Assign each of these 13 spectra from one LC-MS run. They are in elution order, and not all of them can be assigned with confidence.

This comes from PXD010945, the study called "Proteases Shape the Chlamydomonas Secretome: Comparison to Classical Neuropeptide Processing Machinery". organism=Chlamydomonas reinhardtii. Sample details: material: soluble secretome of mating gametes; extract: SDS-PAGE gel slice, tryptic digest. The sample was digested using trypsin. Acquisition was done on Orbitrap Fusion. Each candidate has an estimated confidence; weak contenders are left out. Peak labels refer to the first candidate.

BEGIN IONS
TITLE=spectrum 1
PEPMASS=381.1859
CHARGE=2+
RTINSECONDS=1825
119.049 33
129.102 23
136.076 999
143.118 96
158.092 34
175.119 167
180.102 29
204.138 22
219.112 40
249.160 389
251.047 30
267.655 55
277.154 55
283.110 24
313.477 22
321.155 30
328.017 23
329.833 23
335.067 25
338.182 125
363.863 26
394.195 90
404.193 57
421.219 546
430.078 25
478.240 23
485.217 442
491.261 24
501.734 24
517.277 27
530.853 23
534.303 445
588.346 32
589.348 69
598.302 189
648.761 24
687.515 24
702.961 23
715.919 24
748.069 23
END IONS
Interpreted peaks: none made
Candidates, best first: not identified

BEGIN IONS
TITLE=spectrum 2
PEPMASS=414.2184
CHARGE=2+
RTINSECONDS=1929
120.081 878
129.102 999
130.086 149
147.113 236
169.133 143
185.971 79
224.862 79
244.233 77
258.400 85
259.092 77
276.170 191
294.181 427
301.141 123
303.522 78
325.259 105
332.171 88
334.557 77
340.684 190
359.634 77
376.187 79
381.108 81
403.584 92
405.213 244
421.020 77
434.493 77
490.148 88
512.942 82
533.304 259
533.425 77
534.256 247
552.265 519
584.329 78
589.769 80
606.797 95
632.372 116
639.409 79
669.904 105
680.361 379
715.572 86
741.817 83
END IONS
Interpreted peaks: none made
Candidates, best first: unassigned

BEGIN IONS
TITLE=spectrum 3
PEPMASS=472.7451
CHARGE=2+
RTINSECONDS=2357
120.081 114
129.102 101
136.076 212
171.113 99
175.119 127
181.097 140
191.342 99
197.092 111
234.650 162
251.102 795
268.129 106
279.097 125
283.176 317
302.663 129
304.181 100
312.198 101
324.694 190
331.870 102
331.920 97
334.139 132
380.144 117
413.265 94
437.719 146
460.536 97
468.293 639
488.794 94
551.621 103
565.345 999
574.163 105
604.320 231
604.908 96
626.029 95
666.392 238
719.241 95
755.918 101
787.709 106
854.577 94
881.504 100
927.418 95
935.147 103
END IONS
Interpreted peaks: none made
Candidates, best first: not identified

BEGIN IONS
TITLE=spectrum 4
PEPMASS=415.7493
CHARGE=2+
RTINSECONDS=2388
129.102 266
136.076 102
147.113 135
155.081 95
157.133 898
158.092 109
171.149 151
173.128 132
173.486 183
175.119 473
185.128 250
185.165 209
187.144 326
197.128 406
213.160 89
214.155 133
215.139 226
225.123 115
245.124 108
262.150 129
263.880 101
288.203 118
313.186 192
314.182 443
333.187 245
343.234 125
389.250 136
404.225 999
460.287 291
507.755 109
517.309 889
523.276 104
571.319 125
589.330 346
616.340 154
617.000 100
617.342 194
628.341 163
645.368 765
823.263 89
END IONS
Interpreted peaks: none made
Candidates, best first: not identified

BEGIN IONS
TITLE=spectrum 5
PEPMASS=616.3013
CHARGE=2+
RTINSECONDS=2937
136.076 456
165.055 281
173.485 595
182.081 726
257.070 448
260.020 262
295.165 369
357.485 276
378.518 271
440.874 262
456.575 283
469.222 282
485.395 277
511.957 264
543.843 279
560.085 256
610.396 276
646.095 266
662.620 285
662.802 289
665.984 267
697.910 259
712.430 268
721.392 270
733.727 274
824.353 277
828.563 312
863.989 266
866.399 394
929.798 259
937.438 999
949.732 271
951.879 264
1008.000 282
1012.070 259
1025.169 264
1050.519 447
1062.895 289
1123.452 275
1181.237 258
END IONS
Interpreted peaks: none made
Candidates, best first: no reliable match

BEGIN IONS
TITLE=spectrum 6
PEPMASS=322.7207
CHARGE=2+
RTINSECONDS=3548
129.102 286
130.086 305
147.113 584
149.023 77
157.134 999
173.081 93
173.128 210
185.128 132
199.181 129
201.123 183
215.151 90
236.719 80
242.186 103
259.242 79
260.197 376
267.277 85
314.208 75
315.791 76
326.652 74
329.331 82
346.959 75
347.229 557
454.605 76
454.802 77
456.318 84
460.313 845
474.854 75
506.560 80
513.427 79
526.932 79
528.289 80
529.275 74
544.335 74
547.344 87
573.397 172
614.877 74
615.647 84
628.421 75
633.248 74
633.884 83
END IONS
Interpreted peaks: none made
Candidates, best first: no peptide assigned

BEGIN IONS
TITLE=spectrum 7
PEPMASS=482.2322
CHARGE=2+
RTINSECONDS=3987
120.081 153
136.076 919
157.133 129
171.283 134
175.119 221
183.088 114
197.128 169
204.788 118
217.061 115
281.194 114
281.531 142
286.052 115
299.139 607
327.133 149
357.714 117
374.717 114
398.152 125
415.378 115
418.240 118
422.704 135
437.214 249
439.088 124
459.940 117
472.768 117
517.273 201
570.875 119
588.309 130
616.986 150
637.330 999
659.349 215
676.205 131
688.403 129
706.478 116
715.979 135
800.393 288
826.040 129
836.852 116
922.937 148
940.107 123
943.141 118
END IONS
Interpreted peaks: none made
Candidates, best first: not identified

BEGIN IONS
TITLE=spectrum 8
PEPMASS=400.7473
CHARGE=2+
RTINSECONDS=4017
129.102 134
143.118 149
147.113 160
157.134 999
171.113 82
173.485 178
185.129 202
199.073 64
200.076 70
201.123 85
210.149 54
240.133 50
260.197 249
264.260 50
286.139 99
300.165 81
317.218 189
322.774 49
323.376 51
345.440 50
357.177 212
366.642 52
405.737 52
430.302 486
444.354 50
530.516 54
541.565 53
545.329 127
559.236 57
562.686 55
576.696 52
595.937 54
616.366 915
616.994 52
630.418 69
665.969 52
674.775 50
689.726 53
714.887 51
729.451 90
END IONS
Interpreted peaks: 147.113 is y1+, 317.218 is y3+, 616.366 is y6+, 729.451 is y7+, 185.129 is b2+, 129.102 is y1-H2O+, 201.123 is y2-NH3+, 157.134 is a2+, 143.118 is int AV-CO, 171.113 is int AV
Candidates, best first:
- ALVEAVAK: weak, 55%
- other: weak, 45%

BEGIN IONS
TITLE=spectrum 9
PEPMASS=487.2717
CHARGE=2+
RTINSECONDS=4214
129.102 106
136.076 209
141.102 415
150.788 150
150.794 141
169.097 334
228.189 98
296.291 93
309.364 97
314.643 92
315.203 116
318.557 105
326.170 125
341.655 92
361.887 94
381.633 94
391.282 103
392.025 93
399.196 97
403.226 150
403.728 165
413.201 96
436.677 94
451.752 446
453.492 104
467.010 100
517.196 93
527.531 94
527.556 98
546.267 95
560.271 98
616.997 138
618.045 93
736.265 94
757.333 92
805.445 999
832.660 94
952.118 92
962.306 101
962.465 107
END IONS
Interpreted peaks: none made
Candidates, best first: no reliable match

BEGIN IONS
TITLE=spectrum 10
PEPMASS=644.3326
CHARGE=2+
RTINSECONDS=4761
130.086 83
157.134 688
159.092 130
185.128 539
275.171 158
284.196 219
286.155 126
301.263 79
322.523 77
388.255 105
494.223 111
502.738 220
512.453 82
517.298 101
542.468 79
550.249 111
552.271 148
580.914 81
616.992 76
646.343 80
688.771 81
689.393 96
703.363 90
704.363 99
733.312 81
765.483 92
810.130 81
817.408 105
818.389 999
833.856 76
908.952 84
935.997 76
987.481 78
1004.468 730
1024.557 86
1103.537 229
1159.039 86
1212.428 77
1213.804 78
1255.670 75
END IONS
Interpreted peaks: none made
Candidates, best first: no reliable match

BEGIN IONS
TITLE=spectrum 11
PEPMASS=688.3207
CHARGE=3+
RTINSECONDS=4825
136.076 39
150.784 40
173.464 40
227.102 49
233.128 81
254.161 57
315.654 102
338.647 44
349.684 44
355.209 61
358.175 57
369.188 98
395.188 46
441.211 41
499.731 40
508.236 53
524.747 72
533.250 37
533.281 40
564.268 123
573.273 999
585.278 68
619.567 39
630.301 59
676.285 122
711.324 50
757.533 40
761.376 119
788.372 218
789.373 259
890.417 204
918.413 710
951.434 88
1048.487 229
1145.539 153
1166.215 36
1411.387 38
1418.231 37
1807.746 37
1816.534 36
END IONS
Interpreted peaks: none made
Candidates, best first: no confident match

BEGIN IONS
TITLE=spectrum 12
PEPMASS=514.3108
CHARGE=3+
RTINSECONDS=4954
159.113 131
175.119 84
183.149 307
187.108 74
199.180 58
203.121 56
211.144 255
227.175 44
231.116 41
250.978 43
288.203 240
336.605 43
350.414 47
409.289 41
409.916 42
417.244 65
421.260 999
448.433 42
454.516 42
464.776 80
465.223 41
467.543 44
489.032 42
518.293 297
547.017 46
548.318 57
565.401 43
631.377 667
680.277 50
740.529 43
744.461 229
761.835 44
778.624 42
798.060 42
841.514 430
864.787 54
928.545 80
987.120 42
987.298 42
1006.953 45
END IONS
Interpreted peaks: none made
Candidates, best first: no reliable match

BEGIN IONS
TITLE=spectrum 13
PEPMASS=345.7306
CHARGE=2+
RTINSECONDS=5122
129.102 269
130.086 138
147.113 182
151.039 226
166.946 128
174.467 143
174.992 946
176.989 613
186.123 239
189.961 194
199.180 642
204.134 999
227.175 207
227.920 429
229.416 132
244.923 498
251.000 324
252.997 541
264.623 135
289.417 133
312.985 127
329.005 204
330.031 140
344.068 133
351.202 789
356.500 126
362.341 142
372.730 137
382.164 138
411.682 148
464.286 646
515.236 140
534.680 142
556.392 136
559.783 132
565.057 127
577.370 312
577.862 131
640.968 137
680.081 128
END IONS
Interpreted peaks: none made
Candidates, best first: no confident match